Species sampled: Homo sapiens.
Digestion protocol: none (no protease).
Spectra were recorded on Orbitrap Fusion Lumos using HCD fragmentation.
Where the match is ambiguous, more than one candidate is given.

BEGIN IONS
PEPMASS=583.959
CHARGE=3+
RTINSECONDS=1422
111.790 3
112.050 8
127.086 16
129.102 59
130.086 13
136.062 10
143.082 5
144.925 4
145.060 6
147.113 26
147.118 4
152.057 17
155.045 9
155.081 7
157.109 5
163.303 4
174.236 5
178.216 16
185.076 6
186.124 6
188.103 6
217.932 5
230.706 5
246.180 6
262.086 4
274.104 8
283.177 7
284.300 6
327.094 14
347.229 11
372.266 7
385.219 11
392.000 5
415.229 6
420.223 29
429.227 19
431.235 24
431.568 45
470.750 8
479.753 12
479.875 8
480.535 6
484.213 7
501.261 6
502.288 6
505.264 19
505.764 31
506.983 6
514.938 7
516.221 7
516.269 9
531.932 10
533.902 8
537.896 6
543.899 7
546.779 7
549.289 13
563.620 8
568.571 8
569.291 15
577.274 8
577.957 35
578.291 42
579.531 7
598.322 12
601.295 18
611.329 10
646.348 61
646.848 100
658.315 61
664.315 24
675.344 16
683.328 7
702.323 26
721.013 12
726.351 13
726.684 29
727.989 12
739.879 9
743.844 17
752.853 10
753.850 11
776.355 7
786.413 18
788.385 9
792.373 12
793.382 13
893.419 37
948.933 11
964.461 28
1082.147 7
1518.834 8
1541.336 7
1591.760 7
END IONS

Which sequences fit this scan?
RIDGTDKATQDSDTVK - 99%

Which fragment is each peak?
b6 at 658.315, y1-H2O at 129.102, precursor-H2O+++ isotope at 578.291, y8 at 893.419, precursor-H2O+++ at 577.957, b8-H2O++ at 420.223, y9 at 964.461, b13++ at 702.323, y1 at 147.113, y6 at 664.315, b8++ at 429.227, b11++ at 601.295, b7 at 786.413, b14-H2O++ at 743.844, b2-NH3++ at 127.086, y1-NH3 at 130.086, b15-H2O++ at 793.382, y5 at 549.289, y7 at 792.373, b9++ at 479.753, b3 at 385.219, y3 at 347.229, b14++ at 752.853, y15-H2O++ at 788.385, DGT internal at 274.104, b9-H2O++ at 470.750, y13++ at 683.328, y10++ at 546.779, y2 at 246.180

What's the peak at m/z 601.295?
Peak m/z 601.295 -> b11++: the first 11 residues (RIDGTDKATQD), charge 2+.

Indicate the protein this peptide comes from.
Torsin-1A-interacting protein 1 (TOR1AIP1, Q5JTV8), residues 443 to 458.

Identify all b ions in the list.
b3, b6, b7, b8, b9, b11, b13 and b14.